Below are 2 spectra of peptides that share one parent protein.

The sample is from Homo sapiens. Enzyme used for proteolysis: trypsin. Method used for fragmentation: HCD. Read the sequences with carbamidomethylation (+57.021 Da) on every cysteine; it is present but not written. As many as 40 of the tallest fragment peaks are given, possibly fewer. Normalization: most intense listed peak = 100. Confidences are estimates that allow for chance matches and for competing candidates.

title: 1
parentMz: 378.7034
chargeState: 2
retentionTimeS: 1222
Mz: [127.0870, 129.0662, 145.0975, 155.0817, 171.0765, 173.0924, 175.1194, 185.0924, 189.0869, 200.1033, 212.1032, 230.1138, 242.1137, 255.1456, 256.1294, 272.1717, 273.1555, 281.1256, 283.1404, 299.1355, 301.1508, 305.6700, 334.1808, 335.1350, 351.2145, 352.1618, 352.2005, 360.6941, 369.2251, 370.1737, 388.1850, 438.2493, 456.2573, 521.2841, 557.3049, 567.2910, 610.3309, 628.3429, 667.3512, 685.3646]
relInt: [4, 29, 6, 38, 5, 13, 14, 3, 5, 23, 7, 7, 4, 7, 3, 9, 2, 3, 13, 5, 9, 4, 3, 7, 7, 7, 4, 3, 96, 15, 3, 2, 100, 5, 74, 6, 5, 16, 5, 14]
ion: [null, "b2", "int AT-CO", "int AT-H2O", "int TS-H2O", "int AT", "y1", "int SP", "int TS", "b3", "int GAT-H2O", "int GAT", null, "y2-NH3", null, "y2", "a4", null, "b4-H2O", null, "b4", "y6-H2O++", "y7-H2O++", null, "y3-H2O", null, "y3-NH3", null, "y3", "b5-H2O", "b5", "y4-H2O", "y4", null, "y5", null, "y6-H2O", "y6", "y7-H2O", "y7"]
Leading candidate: AGATSPPR - high

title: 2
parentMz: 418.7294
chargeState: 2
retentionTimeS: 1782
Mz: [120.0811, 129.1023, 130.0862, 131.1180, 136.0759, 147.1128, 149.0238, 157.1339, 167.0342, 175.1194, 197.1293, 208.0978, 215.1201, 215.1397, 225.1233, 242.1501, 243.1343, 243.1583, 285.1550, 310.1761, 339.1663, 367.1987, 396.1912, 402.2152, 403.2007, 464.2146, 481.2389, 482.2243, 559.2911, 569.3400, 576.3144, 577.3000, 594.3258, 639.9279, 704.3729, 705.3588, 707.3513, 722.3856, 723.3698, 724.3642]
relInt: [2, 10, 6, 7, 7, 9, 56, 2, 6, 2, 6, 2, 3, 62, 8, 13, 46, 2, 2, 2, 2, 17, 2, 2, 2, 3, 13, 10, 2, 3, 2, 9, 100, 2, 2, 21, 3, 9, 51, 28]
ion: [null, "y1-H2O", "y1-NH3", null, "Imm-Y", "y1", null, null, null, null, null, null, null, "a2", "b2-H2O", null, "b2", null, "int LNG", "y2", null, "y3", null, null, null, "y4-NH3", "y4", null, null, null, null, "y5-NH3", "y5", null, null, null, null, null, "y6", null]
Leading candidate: IQ[Deamidated]LNGYK - fairly high

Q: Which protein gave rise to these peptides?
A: Phosphatidate phosphatase LPIN3 (LPIN3, Q9BQK8).

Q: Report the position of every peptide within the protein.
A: AGATSPPR (270-277), IQLNGYK (678-684).

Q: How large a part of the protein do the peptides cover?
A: 2%, that is 15 of 851 residues.